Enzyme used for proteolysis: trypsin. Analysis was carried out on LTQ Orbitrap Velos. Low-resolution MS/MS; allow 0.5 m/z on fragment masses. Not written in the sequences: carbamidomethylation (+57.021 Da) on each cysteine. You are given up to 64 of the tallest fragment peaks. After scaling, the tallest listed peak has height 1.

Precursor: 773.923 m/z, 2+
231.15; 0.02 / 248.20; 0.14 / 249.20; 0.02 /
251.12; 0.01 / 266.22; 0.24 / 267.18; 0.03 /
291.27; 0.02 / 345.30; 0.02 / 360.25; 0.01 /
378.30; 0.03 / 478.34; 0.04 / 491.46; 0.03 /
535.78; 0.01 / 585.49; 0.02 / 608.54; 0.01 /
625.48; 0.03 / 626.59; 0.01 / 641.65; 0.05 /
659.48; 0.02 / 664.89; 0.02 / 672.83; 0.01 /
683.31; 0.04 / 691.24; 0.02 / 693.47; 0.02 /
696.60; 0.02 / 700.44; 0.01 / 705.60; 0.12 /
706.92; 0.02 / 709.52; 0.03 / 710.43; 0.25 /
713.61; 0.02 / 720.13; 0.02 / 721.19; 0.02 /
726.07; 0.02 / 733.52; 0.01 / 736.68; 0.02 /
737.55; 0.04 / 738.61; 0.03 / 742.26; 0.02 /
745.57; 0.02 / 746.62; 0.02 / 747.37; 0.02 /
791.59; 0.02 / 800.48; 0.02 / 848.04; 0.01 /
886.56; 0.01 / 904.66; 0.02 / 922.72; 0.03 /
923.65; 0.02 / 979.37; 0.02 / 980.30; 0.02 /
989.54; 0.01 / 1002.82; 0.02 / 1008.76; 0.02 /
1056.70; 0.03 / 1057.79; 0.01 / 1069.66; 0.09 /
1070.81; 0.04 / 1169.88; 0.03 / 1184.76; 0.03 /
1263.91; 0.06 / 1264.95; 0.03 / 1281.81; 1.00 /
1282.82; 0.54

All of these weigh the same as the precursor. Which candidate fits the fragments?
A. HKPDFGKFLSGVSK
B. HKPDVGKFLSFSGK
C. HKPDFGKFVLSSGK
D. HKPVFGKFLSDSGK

Answer: C
b and y ions with a match: 13 for A, 11 for B, 19 for C and 8 for D.

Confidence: 0.99
Fragment matches:
248.20,b2-H2O
266.22,b2
291.27,y3
345.30,b3-H2O
378.30,y4
478.34,b4
491.46,y5
585.49,b10^2
625.48,b5
626.59,b5 iso1
641.65,y12^2
705.60,y13^2
737.55,y7
922.72,y9
923.65,y9 iso1
1056.70,b9
1057.79,b9 iso1
1069.66,y10
1070.81,y10 iso1
1169.88,b10
1184.76,y11
1263.91,y12-H2O
1264.95,y12-H2O iso1
1281.81,y12
1282.82,y12 iso1